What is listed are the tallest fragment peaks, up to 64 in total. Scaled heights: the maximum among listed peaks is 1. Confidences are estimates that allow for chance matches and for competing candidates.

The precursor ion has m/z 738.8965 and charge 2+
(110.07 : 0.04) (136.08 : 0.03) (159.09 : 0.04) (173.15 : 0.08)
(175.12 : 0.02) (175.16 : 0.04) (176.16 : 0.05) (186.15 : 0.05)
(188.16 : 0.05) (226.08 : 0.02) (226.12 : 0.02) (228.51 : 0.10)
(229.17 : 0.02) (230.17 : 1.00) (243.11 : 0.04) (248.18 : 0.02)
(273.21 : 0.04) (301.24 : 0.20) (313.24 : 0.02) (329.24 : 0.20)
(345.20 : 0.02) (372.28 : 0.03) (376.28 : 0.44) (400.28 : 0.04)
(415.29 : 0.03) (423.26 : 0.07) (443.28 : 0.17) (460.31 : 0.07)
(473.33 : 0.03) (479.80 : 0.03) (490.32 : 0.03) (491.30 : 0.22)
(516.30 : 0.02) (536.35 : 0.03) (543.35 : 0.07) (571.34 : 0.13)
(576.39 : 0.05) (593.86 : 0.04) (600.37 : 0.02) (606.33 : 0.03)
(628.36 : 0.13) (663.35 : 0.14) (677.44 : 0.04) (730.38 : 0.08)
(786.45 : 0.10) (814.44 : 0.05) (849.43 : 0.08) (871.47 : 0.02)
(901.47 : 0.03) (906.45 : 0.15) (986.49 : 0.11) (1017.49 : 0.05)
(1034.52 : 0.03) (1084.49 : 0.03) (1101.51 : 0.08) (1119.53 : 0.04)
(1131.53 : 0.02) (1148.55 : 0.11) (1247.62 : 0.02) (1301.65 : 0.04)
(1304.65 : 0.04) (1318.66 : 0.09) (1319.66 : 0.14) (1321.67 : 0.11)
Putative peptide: [TMT6plex]-VNQGWGDDK[TMT6plex] (confident)
Mods: a TMT 6/10/11-plex tag on the N-terminus and a TMT 6/10/11-plex tag on K9
Formula: C59[13C]8H103N15[15N]2O20
Explained intensity: 70%
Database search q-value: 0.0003
Protein match: Suppressor protein STM1 (STM1, P39015)
Neutral mass: 1475.778 Da
Peaks accounted for: 159.09 -> imm. W; 230.17 -> whole tag; 243.11 -> internal-NQ; 301.24 -> a1+; 329.24 -> b1+; 376.28 -> y1+; 415.29 -> a2+; 443.28 -> b2+; 491.30 -> y2+; 543.35 -> a3+; 571.34 -> b3+; 600.37 -> a4+; 606.33 -> y3+; 628.36 -> b4+; 663.35 -> y4+; 730.38 -> precursor-NH3++; 786.45 -> a5+; 814.44 -> b5+; 849.43 -> y5+; 871.47 -> b6+; 906.45 -> y6+; 986.49 -> b7+; 1017.49 -> y7-NH3+; 1034.52 -> y7+; 1084.49 -> b8-NH3+; 1101.51 -> b8+; 1131.53 -> y8-NH3+; 1148.55 -> y8+

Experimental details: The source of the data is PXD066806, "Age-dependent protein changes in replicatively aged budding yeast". Derived from Saccharomyces cerevisiae. Nuclei isolated with a kit, bead-beaten in urea buffer, reduced, alkylated, methanol/chloroform precipitated, trypsin digested, C18 desalted, TMT labelled and pooled; nano C18 LC, 2 h gradient, Q Exactive HF-X, HCD MS2. Conditions of this sample: strain: BY4743 (diploid); material: isolated nuclei. The peptides come from proteins digested with trypsin.